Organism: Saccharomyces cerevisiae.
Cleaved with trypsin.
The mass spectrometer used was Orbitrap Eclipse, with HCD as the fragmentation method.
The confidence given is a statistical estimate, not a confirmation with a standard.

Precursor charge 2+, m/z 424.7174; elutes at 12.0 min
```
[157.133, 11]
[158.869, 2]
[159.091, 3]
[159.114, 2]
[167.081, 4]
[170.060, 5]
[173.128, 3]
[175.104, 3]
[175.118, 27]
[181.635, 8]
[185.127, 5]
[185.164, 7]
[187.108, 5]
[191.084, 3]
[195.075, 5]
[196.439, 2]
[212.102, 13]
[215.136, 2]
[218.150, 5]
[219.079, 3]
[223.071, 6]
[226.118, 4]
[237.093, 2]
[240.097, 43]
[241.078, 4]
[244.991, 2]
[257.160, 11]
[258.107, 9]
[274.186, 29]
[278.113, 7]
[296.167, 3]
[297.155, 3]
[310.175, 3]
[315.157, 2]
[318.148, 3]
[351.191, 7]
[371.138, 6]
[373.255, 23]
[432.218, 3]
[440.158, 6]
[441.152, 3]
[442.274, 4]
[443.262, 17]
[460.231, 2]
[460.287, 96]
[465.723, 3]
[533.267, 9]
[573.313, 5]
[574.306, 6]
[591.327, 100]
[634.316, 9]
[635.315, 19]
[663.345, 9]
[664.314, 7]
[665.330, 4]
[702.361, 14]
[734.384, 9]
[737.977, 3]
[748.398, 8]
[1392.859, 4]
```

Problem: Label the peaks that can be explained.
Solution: int(SV-CO) 159.114, y1 175.118, int(SV) 187.108, int(MS-CO) 191.084, int(MS) 219.079, b2-H2O 240.097, b2-NH3 241.078, y2-NH3 257.160, b2 258.107, y2 274.186, y5++ 296.167, int(MSV) 318.148, y6-H2O++ 351.191, b3-H2O 371.138, y3 373.255, y4-H2O 442.274, y4-NH3 443.262, y4 460.287, y5-H2O 573.313, y5 591.327, y6-NH3 702.361

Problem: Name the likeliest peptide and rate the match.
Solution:
- EQMSVVR, near certain

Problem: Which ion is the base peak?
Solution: That peak, m/z 591.327, is y5: the last 5 residues (MSVVR), charge 1+.

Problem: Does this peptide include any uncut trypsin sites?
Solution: It has none.

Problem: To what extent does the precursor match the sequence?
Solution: -2.3 ppm, based on a calculated m/z of 424.7184.